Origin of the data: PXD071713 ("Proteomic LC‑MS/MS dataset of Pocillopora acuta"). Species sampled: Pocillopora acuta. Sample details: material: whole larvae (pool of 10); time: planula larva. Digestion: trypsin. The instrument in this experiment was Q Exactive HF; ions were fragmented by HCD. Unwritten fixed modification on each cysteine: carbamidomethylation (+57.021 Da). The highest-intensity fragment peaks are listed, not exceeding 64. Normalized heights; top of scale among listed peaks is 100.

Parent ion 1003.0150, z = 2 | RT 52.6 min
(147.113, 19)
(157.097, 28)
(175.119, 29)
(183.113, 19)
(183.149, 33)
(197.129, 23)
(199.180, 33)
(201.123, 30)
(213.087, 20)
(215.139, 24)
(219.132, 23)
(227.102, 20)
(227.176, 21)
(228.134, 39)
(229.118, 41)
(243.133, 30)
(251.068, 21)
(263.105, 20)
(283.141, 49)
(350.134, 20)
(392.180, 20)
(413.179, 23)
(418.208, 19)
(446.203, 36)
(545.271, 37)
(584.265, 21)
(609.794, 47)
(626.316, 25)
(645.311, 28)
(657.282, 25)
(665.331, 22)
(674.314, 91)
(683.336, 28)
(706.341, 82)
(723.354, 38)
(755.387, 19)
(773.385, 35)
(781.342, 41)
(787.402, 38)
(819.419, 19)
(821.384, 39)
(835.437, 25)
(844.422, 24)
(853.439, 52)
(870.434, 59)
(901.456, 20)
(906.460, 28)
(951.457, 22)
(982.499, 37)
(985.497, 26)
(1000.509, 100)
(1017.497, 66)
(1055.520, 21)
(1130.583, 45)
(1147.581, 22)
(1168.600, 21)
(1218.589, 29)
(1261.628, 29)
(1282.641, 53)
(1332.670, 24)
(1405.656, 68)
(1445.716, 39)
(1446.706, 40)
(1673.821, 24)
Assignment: GVAPDGSVGLFPANYVEIIS
P(correct): 0.99
Elemental formula: C92H141N21O29
Calculated monoisotopic mass: 2004.0204 Da
Explained intensity: 37%
Neutral mass: 2004.015 Da
Order not shown by the fragments: G1-V2, P4-S7, G9-L10, P12-A13, V16-E17, I19-S20
Labelled peaks:
219.132 → y2
157.097 → b2
228.134 → b3
584.265 → b7
683.336 → b8
853.439 → b10
1000.509 → b11
1168.600 → b13
1282.641 → b14
1445.716 → b15
1673.821 → b17
201.123 → y2-H2O
819.419 → y7-H2O
665.331 → b8-H2O
835.437 → b10-H2O
982.499 → b11-H2O
283.141 → internal PAN
392.180 → internal YVE
446.203 → internal PANY
545.271 → internal PANYV
674.314 → internal PANYVE